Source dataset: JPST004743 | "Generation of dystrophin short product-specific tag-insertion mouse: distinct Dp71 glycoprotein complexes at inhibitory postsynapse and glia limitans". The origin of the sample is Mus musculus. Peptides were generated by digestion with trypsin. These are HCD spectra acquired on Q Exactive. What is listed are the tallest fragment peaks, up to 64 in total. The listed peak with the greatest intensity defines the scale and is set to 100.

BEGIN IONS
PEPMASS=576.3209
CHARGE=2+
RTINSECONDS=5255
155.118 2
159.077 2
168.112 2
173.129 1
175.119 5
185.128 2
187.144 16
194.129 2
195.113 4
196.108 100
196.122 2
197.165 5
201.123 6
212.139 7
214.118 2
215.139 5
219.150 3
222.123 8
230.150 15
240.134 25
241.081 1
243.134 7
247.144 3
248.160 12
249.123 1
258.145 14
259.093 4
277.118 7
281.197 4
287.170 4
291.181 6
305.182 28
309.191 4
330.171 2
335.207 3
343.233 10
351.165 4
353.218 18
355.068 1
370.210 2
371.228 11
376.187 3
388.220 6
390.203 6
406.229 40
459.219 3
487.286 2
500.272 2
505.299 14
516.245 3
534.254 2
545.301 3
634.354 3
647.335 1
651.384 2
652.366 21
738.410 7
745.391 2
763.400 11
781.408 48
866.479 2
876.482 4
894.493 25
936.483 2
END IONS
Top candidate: [+27.9949]-TKIEFVTGTK (0.70) or TK[+27.9949]IEFVTGTK (0.15)
Positional isomers that this scan does not fully resolve.
Species: Mus musculus
Precursor neutral mass: 1150.627 Da
Peak assignments (top candidate): 248.160 y2+, 305.182 y3+, 406.229 y4+, 505.299 y5+, 652.366 y6+, 781.408 y7+, 894.493 y8+, 258.145 b2+, 371.228 b3+, 500.272 b4+, 647.335 b5+, 287.170 y3-H2O+, 388.220 y4-H2O+, 487.286 y5-H2O+, 634.354 y6-H2O+, 763.400 y7-H2O+, 876.482 y8-H2O+, 240.134 b2-H2O+, 353.218 b3-H2O+, 230.150 a2+, 343.233 a3+, 159.077 internal-TG, 173.129 internal-VT-CO, 201.123 internal-VT, 215.139 internal-IE-CO, 219.150 internal-FV-CO, 243.134 internal-IE, 247.144 internal-FV, 249.123 internal-EF-CO, 277.118 internal-EF, 376.187 internal-EFV, 390.203 internal-IEF